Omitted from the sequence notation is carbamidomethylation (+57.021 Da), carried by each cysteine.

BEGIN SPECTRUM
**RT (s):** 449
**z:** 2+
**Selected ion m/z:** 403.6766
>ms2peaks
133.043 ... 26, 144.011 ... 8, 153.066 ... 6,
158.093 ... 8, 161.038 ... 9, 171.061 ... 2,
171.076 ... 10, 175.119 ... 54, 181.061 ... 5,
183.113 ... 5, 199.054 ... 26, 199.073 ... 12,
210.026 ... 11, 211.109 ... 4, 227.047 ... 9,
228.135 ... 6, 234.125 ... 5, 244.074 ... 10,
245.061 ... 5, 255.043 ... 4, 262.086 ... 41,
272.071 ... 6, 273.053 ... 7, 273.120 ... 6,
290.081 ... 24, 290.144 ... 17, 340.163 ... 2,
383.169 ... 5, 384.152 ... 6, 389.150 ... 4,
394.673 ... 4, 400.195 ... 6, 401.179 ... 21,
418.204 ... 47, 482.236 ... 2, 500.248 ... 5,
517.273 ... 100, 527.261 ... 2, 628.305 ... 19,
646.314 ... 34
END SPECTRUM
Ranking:
1. EMQAGDR (75%)
Precursor neutral mass: 805.339 Da
What each peak is:
175.119: y1+
418.204: y4+
401.179: y4-NH3+
290.144: y2+
158.093: y1-NH3+
273.120: y2-NH3+
400.195: y4-H2O+
389.150: b3+
394.673: parent-H2O++

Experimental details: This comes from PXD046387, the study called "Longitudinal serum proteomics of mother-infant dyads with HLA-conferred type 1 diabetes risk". Biological source: Homo sapiens. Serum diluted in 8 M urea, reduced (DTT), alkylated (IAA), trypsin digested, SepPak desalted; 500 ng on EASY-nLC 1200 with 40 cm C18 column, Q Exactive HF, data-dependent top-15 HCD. Recorded for this sample: material: serum; clinical group: HLA-conferred type 1 diabetes risk. Protease for the digest: trypsin. The instrument in this experiment was Q Exactive HF; ions were fragmented by HCD.